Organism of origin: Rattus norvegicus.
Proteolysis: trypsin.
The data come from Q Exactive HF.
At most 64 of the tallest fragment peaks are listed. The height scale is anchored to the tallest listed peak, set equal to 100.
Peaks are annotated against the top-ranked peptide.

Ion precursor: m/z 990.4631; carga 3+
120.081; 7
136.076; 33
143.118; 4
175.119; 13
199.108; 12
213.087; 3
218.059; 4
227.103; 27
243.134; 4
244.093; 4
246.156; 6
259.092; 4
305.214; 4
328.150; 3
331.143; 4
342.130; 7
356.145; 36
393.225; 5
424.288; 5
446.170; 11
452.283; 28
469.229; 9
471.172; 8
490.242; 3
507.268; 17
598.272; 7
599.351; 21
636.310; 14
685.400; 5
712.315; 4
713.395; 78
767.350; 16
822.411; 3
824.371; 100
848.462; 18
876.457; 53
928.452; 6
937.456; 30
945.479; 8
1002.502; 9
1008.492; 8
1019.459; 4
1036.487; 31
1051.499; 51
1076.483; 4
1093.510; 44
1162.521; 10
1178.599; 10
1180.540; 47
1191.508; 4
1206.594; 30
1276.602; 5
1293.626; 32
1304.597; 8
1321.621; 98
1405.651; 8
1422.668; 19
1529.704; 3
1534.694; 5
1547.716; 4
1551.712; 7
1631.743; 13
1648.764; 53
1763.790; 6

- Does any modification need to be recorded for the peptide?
  Affirmative: a TMTpro tag on the N-terminus and carbamidomethylation on C5.

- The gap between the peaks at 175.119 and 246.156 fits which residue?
  The spacing comes out at 71.037. That corresponds to alanine (A), residue mass 71.037.

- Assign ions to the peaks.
  175.119,y1
246.156,y2
393.225,y3
507.268,y4
636.310,y5
767.350,y6
824.371,y7
937.456,y8
469.229,y8 2+
1051.499,y9
1180.540,y10
1293.626,y11
1422.668,y12
1551.712,y13
1648.764,y14
1763.790,y15
452.283,b1
599.351,b2
713.395,b3
876.457,b4
1036.487,b5
1093.510,b6
1206.594,b7
1321.621,b8
1547.716,b10
490.242,y4-NH3
1162.521,y10-H2O
1276.602,y11-NH3
1405.651,y12-NH3
1534.694,y13-NH3
1631.743,y14-NH3
1019.459,b5-NH3
1076.483,b6-NH3
1304.597,b8-NH3
1529.704,b10-H2O
424.288,a1
685.400,a3
848.462,a4
1008.492,a5
1178.599,a7
199.108,int(PE-CO)
213.087,int(DP)
218.059,int(C(+57.02)G)
227.103,int(PE)
243.134,int(EL)
244.093,int(EN)
259.092,int(EE)
331.143,int(C(+57.02)GL)
342.130,int(DPE)
356.145,int(PEE)
446.170,int(C(+57.02)GLD)
471.172,int(DPEE)
598.272,int(PEELE)
712.315,int(PEELEN)
120.081,immonium F
136.076,immonium Y
305.214,tag ion

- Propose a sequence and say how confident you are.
  (+304.21)-FFNYC(+57.02)GLDPEELENLGMENFAR
Assignment confidence: very strong

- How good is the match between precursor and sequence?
  The error is -0.7 ppm, given a calculated m/z of 990.4638.

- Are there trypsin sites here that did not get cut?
  No.

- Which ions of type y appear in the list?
  y1, y2, y3, y4, y5, y6, y7, y8, y9, y10, y11, y12, y13, y14 and y15.

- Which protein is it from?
  Protein FAM110B (Fam110b, Q5BJX5), residues 273 to 294.